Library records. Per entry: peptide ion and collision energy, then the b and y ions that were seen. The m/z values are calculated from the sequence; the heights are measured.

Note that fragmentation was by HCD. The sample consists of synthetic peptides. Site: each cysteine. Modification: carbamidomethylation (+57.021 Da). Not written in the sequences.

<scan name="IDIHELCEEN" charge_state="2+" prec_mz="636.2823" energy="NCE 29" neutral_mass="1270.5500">
<mass>1158.473 1139.504 1043.446 1010.461 930.362 881.419 721.388 664.261 608.304 570.255 551.177 505.734 479.261 441.213 391.146 262.103 229.118 133.061</mass>
<rel>5 70 4 69 2 51 61 2 59 11 9 13 17 8 2 10 8 100</rel>
<annotation>"y9" "b9" "y8" "b8" "y7" "b7" "b6" "y5" "b5" "b9^2" "y4" "b8^2" "b4" "b7^2" "y3" "y2" "b2" "y1"</annotation>
</scan>

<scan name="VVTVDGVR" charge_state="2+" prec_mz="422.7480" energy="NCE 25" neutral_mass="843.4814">
<mass>745.420 646.352 545.304 446.236 373.214 331.209 323.680 300.192 199.144 175.119</mass>
<rel>7 100 11 13 2 8 3 4 28 1</rel>
<annotation>"y7" "y6" "y5" "y4" "y7^2" "y3" "y6^2" "b3" "b2" "y1"</annotation>
</scan>

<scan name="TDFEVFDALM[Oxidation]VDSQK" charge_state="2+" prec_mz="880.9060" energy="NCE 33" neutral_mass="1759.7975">
<mass>1397.662 1268.619 1169.551 1022.482 925.394 907.455 836.418 739.330 723.334 592.261 576.299 493.193 477.230 364.150 362.203 275.171 217.082 147.113</mass>
<rel>11 34 100 60 5 38 30 3 37 29 43 90 51 77 41 9 81 21</rel>
<annotation>"y12" "y11" "y10" "y9" "b8" "y8" "y7" "b6" "y6" "b5" "y5" "b4" "y4" "b3" "y3" "y2" "b2" "y1"</annotation>
</scan>

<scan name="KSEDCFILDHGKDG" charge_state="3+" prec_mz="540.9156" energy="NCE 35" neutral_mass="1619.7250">
<mass>1276.563 1161.536 1108.498 1001.505 880.387 854.437 767.303 746.822 741.353 703.306 638.785 628.269 620.234 581.271 513.242 501.256 460.204 427.722 376.183 371.180 345.177 319.161 314.638 310.621 257.124 216.134 191.066</mass>
<rel>7 6 5 13 28 35 87 12 100 5 7 67 67 5 80 4 26 4 55 19 10 19 16 6 37 4 16</rel>
<annotation>"y11" "y10" "b9" "y9" "b7" "y8" "b6" "y13^2" "y7" "y12^2" "y11^2" "y6" "b5" "y10^2" "y5" "y9^2" "b4" "y8^2" "y4" "y7^2" "b3" "y3" "y6^2" "b5^2" "y5^2" "b2" "y2"</annotation>
</scan>

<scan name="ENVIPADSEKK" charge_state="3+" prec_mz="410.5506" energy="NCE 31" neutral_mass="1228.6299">
<mass>774.399 677.346 606.309 491.282 456.245 444.245 387.703 343.161 275.208 246.145 244.093 147.113</mass>
<rel>34 37 28 15 2 5 100 8 15 1 10 19</rel>
<annotation>"y7" "y6" "y5" "y4" "b4" "y8^2" "y7^2" "b3" "y2" "y4^2" "b2" "y1"</annotation>
</scan>